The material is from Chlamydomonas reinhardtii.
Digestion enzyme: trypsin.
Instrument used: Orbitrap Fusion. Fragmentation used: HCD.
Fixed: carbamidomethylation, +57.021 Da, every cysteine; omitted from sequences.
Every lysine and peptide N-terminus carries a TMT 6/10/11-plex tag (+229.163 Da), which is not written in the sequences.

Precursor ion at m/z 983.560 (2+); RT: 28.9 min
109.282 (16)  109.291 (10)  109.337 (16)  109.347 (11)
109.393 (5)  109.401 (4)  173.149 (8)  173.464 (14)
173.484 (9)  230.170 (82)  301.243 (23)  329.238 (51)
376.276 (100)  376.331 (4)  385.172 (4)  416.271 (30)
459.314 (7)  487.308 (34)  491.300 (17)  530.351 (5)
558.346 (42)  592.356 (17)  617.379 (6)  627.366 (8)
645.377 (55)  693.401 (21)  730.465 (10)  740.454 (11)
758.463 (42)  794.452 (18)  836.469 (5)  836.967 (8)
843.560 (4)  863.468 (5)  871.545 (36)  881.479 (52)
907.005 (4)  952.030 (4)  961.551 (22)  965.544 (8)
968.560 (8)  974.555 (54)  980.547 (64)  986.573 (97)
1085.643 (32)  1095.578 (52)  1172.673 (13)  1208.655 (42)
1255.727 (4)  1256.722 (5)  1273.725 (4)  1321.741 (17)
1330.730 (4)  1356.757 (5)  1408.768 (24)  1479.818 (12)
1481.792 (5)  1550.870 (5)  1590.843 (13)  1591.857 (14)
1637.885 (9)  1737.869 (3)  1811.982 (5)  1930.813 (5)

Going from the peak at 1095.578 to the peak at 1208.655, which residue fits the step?
The gap comes to 113.077. The residue that fits is leucine or isoleucine (L/I), residue mass 113.084.

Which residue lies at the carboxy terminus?
Lysine, written K.

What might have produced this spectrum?
- VSAASLLDVSTTTDK - 99%

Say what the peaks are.
230.170 cleaved tag; 301.243 a1; 329.238 b1; 376.276 y1; 416.271 b2; 459.314 a3; 487.308 b3; 491.300 y2; 530.351 a4; 558.346 b4; 592.356 y3; 617.379 a5; 627.366 b5-H2O; 645.377 b5; 693.401 y4; 730.465 a6; 740.454 b6-H2O; 758.463 b6; 794.452 y5; 863.468 y6-H2O; 871.545 b7; 881.479 y6; 968.560 b8-H2O; 974.555 parent-H2O(2+); 980.547 y7; 986.573 b8; 1085.643 b9; 1095.578 y8; 1172.673 b10; 1208.655 y9; 1273.725 b11; 1321.741 y10; 1356.757 b12-H2O; 1408.768 y11; 1479.818 y12; 1590.843 b14; 1591.857 b14 isotope; 1637.885 y14